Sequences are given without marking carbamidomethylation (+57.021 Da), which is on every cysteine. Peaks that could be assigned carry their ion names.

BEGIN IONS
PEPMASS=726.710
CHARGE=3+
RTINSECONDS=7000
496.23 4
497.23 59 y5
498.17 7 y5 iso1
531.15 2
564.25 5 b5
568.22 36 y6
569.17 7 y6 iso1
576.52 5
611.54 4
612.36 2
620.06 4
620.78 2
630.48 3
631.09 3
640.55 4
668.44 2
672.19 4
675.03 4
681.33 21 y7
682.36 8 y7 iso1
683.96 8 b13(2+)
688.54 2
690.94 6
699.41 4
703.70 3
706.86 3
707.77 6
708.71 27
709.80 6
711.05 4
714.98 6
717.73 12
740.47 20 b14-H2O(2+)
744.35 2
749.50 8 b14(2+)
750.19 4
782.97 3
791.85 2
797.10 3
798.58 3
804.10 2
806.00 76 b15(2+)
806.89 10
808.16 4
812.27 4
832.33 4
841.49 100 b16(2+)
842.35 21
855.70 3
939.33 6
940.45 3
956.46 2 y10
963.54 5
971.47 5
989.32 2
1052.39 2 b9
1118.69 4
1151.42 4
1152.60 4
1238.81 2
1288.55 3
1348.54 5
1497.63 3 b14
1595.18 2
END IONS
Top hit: YADTLFDILVAGSMLAPGGTR[Label:13C(6)15N(4)] (confident, 99%)
Molecular formula: C91[13C]6H154N20[15N]4O30S
Monoisotopic mass: 2177.1066 Da
Bond coverage: 7 of 20
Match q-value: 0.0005
From protein: eIF5-mimic protein 1 (BZW2, Q9Y6E2)
Protein positions: 64-84
Protein's organism: Homo sapiens

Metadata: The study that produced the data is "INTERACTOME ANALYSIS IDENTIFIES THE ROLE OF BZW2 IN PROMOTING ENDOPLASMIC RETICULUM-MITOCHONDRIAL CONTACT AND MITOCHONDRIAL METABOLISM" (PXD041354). Origin (species): Homo sapiens. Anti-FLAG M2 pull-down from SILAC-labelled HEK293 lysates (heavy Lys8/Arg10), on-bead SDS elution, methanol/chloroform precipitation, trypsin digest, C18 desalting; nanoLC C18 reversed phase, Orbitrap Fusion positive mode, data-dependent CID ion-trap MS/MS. Proteins were subjected to digestion with trypsin. The mass spectrometer used was Orbitrap Fusion, with CID as the fragmentation method. Fragments were measured at unit resolution, so match them within 0.5 m/z.